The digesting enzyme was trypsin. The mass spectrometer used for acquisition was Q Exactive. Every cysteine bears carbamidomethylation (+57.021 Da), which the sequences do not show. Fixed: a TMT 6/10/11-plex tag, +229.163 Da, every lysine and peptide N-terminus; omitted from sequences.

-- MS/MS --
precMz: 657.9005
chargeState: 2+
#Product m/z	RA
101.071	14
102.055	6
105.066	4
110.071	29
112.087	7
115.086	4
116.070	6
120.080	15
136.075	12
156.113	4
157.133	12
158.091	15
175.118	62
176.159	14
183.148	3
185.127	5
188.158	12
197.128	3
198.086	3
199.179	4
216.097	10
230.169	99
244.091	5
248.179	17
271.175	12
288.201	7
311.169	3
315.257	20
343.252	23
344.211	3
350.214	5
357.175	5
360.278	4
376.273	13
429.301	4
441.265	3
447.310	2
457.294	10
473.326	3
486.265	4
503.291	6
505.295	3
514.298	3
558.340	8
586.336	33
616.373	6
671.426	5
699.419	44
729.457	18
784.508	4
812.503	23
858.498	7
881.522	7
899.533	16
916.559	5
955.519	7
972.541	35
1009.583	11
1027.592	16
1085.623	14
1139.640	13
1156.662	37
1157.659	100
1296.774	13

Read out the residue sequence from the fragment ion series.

In neutral form, the 2+ precursor at m/z 657.9005 has a mass of 1313.786 Da.

The y series goes from the C-terminus, and its starting value is water plus a proton (19.018):
y1 175.118: +156.100 = R
y2 288.201: +113.083 = L/I
y4 503.291: +215.090 = a gap that fits N + T, or Q + S (order open)
y5 616.373: +113.082 = L/I
y6 729.457: +113.084 = L/I
y7 858.498: +129.041 = E
y8 972.541: +114.043 = N
Remaining mass between the last y ion and MH+: 342.25 = L/I with the terminal +229.16

Beginning at a proton (1.007), read the b ions from the N-terminus:
b1 343.252: +342.245 = L/I with the terminal +229.16
b2 457.294: +114.042 = N
b3 586.336: +129.042 = E
b4 699.419: +113.083 = L/I
b5 812.503: +113.084 = L/I
b6 899.533: +87.030 = S
b7 1027.592: +128.059 = Q
What remains between the final b ion and the whole peptide (MH+, less water)? 269.19 = a gap that fits L/I + R (order open)

The matching peptide is LNELLSQIR; 1313.787 Da is its calculated mass. The steps do not tell L from I, so the letters chosen there are not shown by the ladders.

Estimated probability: 0.99
Marked peaks: 101.071 is immonium Q, 102.055 is immonium E, 112.087 is immonium R-NH3, 158.091 is y1-NH3, 175.118 is y1, 198.086 is int SQ-H2O, 216.097 is int SQ, 230.169 is cleaved tag, 244.091 is int NE, 271.175 is y2-NH3, 288.201 is y2, 315.257 is a1, 343.252 is b1, 357.175 is int NEL, 429.301 is a2, 457.294 is b2, 486.265 is y4-NH3, 503.291 is y4, 558.340 is a3, 586.336 is b3, 616.373 is y5, 671.426 is a4, 699.419 is b4, 729.457 is y6, 784.508 is a5, 812.503 is b5, 858.498 is y7, 881.522 is b6-H2O, 899.533 is b6, 955.519 is y8-NH3, 972.541 is y8, 1009.583 is b7-H2O, 1027.592 is b7